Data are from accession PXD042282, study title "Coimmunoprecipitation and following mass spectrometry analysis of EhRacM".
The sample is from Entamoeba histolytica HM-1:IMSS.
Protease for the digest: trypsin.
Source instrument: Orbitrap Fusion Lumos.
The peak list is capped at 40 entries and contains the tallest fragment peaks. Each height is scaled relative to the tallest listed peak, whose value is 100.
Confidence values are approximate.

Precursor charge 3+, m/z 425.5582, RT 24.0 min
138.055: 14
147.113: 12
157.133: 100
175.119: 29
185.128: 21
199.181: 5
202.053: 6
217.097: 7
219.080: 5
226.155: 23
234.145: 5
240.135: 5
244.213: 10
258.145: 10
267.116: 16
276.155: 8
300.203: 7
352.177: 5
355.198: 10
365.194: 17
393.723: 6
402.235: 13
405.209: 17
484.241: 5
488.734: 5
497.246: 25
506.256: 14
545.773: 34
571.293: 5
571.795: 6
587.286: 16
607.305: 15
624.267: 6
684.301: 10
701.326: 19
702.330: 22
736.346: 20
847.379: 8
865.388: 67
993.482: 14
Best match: ALPKEETTTER (prob. 0.99)
Chemical formula: C53H91N15O21
Theoretical neutral mass: 1273.6514 Da
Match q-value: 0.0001
Protein: Enhancer binding protein-1 (EHI_121780, C4M5C4)
Residues: 75-85
Species: Entamoeba histolytica
Fragment matches:
- 175.119: y1 +R
- 405.209: y3 +TE
- 506.256: y4 +T
- 607.305: y5 +T
- 736.346: y6 +E
- 865.388: y7 +E
- 993.482: y8 +K
- 497.246: y8(2+)
- 545.773: y9(2+) +P
- 185.128: b2 +AL
- 847.379: y7-H2O
- 488.734: y8-NH3(2+)
- 157.133: a2
- 226.155: internal PK
- 240.135: internal KE-H2O
- 258.145: internal KE
- 355.198: internal PKE
- 484.241: internal PKEE